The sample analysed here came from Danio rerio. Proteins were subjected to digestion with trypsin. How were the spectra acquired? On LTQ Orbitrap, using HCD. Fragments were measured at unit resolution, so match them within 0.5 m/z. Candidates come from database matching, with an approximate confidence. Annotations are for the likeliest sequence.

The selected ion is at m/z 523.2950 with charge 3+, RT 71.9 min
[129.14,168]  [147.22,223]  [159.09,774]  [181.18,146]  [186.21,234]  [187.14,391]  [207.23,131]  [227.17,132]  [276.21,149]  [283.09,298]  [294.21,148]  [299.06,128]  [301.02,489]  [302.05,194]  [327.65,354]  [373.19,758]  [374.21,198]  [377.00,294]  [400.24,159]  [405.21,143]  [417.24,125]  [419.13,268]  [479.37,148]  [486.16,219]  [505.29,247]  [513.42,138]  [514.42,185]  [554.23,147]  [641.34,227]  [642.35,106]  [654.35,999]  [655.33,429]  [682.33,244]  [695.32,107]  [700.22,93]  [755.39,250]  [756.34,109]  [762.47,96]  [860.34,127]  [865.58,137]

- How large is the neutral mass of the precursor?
  1566.863 Da, i.e. (m/z − 1.00728) × 3.

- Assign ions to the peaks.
  y1 +K = 147.22, y2 +E = 276.21, y3 +P = 373.19, y4 +L = 486.16, y6 +PA = 654.35, y6++ = 327.65, y7 +T = 755.39, b2 +SV = 187.14, b3 +N = 301.02, b4 +V = 400.24, b7 +QAT = 700.22, b3-H2O = 283.09, a2 = 159.09, b7-H2O or y13-H2O++ = 682.33, y3 isotope = 374.21, y6 isotope = 655.33, y7 isotope = 756.34

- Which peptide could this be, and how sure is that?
  SVNVQATITPALPEK (very strong)

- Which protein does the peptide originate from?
  Vitellogenin 6 precursor (vtg6, A0A8M1NG90), residues 824 to 838 (other genes whose proteins hold it: 4).

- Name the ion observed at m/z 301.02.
  mz=301.02; ion=b3; description=the first 3 residues (SVN), charge 1+

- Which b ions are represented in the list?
  b2, b3, b4 and b7.

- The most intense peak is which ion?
  mz=654.35; ion=y6; description=the last 6 residues (PALPEK), charge 1+